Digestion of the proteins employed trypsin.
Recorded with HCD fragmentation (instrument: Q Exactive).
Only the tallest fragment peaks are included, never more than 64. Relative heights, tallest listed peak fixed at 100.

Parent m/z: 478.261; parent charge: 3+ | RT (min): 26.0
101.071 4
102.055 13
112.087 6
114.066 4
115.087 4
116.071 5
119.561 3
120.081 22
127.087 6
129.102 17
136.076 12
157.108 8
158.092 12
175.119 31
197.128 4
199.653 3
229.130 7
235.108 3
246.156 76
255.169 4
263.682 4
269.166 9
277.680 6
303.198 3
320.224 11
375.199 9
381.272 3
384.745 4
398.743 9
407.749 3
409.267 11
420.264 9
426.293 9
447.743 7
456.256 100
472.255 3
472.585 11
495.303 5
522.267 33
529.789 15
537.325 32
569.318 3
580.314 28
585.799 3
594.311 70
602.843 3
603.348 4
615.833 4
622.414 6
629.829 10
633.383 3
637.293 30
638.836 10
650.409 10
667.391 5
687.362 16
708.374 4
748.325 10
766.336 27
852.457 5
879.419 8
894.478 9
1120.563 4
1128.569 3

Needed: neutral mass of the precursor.
1431.761 Da, the result of (m/z minus 1.00728) times 3.

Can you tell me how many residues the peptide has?
11 residues long.

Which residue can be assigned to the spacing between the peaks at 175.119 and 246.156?
Observed difference: 71.037. Matching residue: alanine (A). Residue mass: 71.037.

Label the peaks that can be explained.
101.071: immonium Q, 102.055: immonium E, 112.087: immonium R-NH3, 120.081: immonium F, 157.108: b2++, 158.092: y1-NH3, 175.119: y1, 229.130: y2-NH3, 246.156: y2, 269.166: b4-NH3++, 277.680: b4++, 375.199: y3, 398.743: b6++, 409.267: b3-NH3, 426.293: b3, 447.743: b7-NH3++, 456.256: b7++, 472.255: precursor-H2O+++, 472.585: precursor-NH3+++, 522.267: y4, 529.789: b8++, 537.325: b4-NH3, 585.799: b9-NH3++, 594.311: b9++, 629.829: b10++, 637.293: y5, 638.836: y10++, 650.409: b5-NH3, 748.325: y6-H2O, 766.336: y6, 879.419: y7, 894.478: b7-NH3, 1120.563: y9

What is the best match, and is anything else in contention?
- RRLQIEDFEAR (very strong)

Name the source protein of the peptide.
NADH dehydrogenase [ubiquinone] 1 alpha subcomplex subunit 13 (NDUFA13, Q9P0J0), residues 58 to 68.